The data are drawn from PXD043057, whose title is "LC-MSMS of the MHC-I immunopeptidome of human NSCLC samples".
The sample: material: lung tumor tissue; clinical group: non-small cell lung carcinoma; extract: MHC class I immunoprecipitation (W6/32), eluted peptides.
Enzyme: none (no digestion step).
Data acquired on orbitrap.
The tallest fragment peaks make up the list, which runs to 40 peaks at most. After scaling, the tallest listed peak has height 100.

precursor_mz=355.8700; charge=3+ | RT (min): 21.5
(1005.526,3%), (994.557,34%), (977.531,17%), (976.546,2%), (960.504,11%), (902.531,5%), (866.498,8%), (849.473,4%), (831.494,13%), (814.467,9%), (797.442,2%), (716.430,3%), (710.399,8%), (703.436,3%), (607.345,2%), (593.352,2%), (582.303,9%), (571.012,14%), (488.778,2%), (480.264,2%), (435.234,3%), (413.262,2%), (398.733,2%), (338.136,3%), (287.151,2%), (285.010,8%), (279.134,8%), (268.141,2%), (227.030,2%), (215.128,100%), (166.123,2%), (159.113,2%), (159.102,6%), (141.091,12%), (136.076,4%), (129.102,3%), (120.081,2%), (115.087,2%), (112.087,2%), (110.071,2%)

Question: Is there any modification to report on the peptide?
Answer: No, there is none to report.

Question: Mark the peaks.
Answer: 112.087: imm. R-NH3, 120.081: imm. F, 136.076: imm. Y, 279.134: y_2, 413.262: internal QRK, 435.234: y_3, 582.303: y_4, 710.399: y_5, 849.473: y_6-NH3, 866.498: y_6, 977.531: y_7-NH3, 994.557: y_7

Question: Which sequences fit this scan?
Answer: AQRKFRPY - secure

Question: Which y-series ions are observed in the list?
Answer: y2, y3, y4, y5, y6 and y7.

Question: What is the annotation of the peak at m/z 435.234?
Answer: m/z 435.234 is y_3: the last 3 residues (RPY), charge 1+.

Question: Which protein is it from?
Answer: Ribosomal RNA-processing protein 7 homolog A (RRP7A, Q9Y3A4), residues 273 to 280; the same sequence is also encoded elsewhere (other genes: 1).